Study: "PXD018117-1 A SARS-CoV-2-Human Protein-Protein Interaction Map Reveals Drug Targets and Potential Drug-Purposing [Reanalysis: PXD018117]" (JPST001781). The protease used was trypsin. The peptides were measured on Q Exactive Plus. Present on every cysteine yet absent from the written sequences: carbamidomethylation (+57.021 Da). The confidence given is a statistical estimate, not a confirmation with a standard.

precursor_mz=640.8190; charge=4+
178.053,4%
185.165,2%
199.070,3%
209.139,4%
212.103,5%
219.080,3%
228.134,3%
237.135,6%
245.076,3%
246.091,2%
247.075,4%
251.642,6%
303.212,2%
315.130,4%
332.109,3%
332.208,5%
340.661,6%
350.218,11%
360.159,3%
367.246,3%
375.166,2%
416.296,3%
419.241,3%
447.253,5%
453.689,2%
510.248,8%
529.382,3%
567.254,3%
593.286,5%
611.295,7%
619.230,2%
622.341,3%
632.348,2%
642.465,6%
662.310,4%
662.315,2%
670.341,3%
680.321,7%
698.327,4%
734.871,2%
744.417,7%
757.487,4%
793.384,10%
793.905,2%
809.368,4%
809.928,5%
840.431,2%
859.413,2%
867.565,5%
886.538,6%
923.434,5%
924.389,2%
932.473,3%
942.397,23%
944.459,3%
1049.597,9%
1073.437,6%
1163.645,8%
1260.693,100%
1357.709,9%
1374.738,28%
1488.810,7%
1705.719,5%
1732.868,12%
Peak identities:
y10	1260.693
y11	1374.738
b8	942.397
b3	350.218
y8	1049.597
y11-NH3	1357.709
y9	1163.645
b4	510.248
y12++	744.417
b5	611.295
b6-H2O	680.321
b2	237.135
b6-H2O++	340.661
y5	642.465
b9	1073.437
y7	886.538
b3-H2O	332.208
y13++	809.928
int. NP	212.103
b5-H2O	593.286
a2	209.139
int. DM	247.075
y6	757.487
b7-H2O	809.368
b6	698.327
y10-NH3++	622.341
int. LN	228.134
int. SED	332.109
int. DM-CO	219.080
y4	529.382
int. ED	245.076
int. DML	360.159
y3	416.296
int. PNYED	619.230
int. ICT	375.166
y2	303.212
b8-H2O	924.389
Sequence: HVICTSEDMLNPNYEDLLIRK, 99%
Molecular formula: C110H178N30O36S2
Calculated mass: 2559.2461 Da
Mass error: +0.3 ppm
Explained intensity: 75%
Cleavages seen: 17 of 20
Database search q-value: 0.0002
Observed mass: 2559.247 Da
Stretches of unproven order: H1-V2, E7-D8, R20-K21